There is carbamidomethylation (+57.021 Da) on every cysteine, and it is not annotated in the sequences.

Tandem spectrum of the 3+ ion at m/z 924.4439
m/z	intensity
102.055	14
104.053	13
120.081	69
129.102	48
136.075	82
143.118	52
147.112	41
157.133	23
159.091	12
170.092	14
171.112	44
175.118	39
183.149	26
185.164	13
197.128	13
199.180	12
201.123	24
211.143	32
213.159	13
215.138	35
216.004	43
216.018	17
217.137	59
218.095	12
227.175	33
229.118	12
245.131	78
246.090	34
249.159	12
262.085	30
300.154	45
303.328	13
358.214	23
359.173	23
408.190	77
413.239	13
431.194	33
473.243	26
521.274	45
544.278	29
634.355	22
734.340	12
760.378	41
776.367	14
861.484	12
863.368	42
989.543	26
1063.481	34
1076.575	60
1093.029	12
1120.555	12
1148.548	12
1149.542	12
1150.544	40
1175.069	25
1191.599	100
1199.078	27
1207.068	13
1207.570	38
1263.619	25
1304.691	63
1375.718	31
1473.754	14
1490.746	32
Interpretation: NMITGAAQM(ox)DGAILVIASTDGPMAQTR, carrying a sodium ion in place of a proton (+21.982 Da) at an undetermined site
Assignment confidence: 35%
Observed mass: 2770.310 Da
Fragment ions: 175.118 is y1; 760.378 is y7; 1063.481 is y10; 1207.068 is y24²⁺; 1263.619 is y25²⁺; 246.090 is b2; 359.173 is b3; 1175.069 is y24-CH4SO²⁺; 218.095 is a2; 104.053 is imm(M)

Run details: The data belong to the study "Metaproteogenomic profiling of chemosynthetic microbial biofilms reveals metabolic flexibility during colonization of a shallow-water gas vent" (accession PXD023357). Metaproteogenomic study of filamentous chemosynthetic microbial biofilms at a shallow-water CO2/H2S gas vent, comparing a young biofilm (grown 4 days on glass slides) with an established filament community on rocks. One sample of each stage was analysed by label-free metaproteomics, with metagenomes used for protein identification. Sample details: organism: microbial mat metagenome (Epsilon- and Gammaproteobacteria); material: filamentous microbial biofilm; setting: shallow-water marine gas vent, about 3 m depth; extract: total protein, Laemmli buffer and urea, in-gel trypsin digest; method: label-free nanoLC-MS/MS, C18, Q Exactive HF, data-dependent acquisition. The proteins underwent trypsin digestion.